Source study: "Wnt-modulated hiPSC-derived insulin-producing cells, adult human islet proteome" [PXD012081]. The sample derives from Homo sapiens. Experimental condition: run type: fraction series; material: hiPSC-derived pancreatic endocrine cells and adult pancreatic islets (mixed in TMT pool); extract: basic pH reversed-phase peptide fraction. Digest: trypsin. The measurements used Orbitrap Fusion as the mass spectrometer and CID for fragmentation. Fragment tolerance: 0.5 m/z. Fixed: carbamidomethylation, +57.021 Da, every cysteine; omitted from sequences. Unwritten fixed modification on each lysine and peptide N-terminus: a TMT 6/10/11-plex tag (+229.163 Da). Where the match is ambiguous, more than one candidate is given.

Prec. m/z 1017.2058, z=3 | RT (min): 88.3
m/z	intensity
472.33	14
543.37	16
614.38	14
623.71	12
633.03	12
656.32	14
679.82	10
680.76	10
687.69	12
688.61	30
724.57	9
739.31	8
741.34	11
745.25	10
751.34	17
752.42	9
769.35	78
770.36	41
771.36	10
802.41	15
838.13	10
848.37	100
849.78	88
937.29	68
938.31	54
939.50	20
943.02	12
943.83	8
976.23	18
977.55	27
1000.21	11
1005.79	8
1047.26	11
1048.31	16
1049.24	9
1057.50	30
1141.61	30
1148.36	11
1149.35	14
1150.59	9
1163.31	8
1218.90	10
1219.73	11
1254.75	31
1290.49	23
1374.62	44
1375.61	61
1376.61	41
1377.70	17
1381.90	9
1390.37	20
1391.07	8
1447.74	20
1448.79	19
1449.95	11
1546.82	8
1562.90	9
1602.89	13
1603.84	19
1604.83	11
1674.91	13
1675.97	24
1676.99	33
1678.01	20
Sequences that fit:
1) QNPSLPAPQTLAGGNPETAQPHAGTLPR: almost certain
PTMs: only the fixed ones; Precursor error: +0.4 ppm; Share of listed intensity explained: 32%; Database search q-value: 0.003; Protein's organism: Homo sapiens; Neutral mass: 3048.596 Da; Order not fixed by the main ion series: Q1-N2, P3-S4, P6-A7, P8-A12, P16-Q20, G24-R28
Explained peaks: 848.37 -> y8, 769.35 -> b5, 1374.62 -> y13, 770.36 -> b5 M+1, 1057.50 -> y21^2, 1447.74 -> b12, 1448.79 -> b12 M+1, 751.34 -> y7, 543.37 -> y5, 614.38 -> y6, 472.33 -> b2, 656.32 -> b4, 741.34 -> a5, 745.25 -> y14^2, 1218.90 -> b22^2, 752.42 -> y7 M+1